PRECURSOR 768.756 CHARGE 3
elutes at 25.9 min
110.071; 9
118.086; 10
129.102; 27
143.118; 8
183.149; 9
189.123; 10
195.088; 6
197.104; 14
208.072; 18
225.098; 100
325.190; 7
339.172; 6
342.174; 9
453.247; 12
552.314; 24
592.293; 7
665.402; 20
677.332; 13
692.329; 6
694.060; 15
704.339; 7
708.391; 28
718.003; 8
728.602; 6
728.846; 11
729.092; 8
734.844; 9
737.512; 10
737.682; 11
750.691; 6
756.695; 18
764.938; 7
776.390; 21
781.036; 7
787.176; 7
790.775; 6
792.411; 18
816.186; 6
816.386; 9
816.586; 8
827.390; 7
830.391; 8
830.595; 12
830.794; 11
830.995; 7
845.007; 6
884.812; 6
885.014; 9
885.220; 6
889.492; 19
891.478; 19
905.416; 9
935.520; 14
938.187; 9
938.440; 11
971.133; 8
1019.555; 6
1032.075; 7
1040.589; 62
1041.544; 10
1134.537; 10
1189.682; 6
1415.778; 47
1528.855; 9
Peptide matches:
* SHPINQVIPEGLKVTVTENTK	high
PTMs: none
Explained intensity: 58%
Protein match: Large ribosomal subunit protein uL6 (rplF, B2UQM5)
Organism: Akkermansia muciniphila
Order not shown by the fragments: S1-H2, P3-I4, N5-Q6, P9-E10, G11-K13, T15-V16, T17-K21
Fragment matches: 110.071 (imm(H)) | 129.102 (y(1)-H2O) | 197.104 (a(2)) | 225.098 (b(2)) | 325.190 (int(PIN)) | 339.172 (b(6)++) | 342.174 (int(NQV)) | 453.247 (int(PINQ)) | 552.314 (int(PINQV)) | 592.293 (y(5)) | 665.402 (int(PINQVI)) | 677.332 (b(6)) | 694.060 (y(19)+++) | 708.391 (y(13)++) | 764.938 (y(14)++) | 792.411 (y(7)) | 889.492 (b(8)) | 891.478 (y(8)) | 935.520 (y(17)++) | 1032.075 (y(19)-NH3++) | 1040.589 (y(19)++) | 1189.682 (y(11)) | 1415.778 (y(13)) | 1528.855 (y(14))

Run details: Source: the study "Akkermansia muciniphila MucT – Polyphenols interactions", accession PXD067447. Organism: Akkermansia muciniphila ATCC BAA-835. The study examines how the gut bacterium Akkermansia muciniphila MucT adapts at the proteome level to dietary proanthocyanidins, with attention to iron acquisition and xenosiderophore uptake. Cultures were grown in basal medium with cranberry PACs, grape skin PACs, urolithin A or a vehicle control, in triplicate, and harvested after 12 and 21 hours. Conditions of this sample: strain: MucT (ATCC BAA-835); material: cells; medium: basal medium; treatment: vehicle control; time: 21 h. Digestion enzyme: trypsin. Measured on Orbitrap Exploris 480 (HCD).